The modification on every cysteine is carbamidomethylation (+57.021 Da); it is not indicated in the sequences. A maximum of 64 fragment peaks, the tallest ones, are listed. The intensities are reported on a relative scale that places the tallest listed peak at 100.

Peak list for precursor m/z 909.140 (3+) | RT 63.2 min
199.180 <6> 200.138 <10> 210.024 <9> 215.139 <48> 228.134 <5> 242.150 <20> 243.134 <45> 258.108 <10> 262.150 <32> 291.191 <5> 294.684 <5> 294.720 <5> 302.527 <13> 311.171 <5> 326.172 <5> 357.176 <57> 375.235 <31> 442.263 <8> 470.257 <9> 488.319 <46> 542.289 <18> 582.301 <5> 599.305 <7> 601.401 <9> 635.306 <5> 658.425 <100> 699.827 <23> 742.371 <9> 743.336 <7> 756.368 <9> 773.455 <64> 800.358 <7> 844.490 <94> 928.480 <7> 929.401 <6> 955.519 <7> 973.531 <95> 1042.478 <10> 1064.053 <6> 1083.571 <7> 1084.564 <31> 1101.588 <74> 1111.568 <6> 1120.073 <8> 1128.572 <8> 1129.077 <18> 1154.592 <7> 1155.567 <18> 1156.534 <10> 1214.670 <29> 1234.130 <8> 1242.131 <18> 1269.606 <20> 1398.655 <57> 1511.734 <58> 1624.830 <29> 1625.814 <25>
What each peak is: none made
Putative peptide: unidentified

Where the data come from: The digest was prepared with trypsin. Which instrument? Q Exactive HF.